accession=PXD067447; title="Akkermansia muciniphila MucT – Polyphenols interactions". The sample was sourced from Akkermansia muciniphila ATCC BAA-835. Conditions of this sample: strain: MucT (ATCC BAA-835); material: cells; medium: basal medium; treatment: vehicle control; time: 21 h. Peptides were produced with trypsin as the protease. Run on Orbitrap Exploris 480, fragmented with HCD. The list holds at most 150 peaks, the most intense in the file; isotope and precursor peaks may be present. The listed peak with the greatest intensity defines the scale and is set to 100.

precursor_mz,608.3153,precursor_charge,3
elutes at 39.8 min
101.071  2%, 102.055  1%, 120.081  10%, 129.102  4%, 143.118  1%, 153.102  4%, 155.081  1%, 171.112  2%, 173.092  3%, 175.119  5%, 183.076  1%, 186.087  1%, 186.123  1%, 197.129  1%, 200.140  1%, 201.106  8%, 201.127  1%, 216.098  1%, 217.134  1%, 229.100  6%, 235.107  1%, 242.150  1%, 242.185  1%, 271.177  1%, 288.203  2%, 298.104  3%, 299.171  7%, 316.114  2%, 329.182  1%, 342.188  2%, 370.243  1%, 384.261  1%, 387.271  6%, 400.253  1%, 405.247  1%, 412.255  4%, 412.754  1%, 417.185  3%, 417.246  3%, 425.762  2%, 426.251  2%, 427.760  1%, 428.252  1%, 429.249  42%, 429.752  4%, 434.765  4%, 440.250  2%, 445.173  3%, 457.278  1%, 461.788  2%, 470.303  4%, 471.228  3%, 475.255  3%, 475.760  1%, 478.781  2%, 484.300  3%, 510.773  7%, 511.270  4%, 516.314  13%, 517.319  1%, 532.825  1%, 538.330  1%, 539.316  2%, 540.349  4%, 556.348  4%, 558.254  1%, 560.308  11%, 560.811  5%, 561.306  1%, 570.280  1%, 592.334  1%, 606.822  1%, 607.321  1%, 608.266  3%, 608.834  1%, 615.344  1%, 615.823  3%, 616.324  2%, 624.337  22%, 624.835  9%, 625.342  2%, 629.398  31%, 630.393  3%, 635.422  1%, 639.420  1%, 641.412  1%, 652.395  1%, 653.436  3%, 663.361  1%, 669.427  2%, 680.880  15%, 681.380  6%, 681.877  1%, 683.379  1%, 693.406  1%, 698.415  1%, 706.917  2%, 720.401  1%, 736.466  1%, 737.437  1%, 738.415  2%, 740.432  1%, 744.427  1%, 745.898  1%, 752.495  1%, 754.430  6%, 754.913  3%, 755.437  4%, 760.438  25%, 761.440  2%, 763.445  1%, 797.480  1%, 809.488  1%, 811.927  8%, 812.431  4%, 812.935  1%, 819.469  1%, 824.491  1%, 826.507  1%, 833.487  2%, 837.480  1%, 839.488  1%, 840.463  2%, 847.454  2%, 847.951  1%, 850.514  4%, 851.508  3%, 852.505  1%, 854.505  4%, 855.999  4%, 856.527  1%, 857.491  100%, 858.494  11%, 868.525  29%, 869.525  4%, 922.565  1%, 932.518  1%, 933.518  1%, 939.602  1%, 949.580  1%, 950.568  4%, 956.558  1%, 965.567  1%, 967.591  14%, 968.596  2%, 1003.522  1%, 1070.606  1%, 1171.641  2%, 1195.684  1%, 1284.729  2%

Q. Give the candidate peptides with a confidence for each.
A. EADFLQVAGMLGRPYR
Confidence: near certain, 99%
Other contenders: none close

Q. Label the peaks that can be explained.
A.
* 624.34 = y11^2
* 680.88 = y12^2
* 560.31 = y10^2
* 120.08 = F immonium
* 624.84 = y11^2 13C
* 811.93 = y14^2
* 510.77 = y9^2
* 681.38 = y12^2 13C
* 560.81 = y10^2 13C
* 175.12 = y1
* 812.43 = y14^2 13C
* 615.82 = y11-NH3^2
* 445.17 = b4-H2O
* 475.26 = y8^2
* 173.09 = a2
* 298.10 = b3-H2O
* 616.32 = y11-NH3^2 13C
* 316.11 = b3
* 625.34 = y11^2 13C2
* 101.07 = Q immonium
* 812.94 = y14^2 13C2
* 681.88 = y12^2 13C2
* 475.76 = y8^2 13C
* 102.06 = a1
* 1003.52 = y9-NH3
* 183.08 = b2-H2O
* 558.25 = b5-H2O
* 745.90 = y13-NH3^2
Probably mixed in: IGQLKLTNVPMLEVLR, 3+, precursor 608.70. Ions: b2 171.11, y2 288.20, b3 299.17, y3 387.27, b4 412.26, y4 516.31, b5 540.35, y5 629.40, b6 653.44, y6 760.44, y7 857.49, b8 868.53, y8 956.56, b9 967.59, y9 1070.61, b11 1195.68, y11 1284.73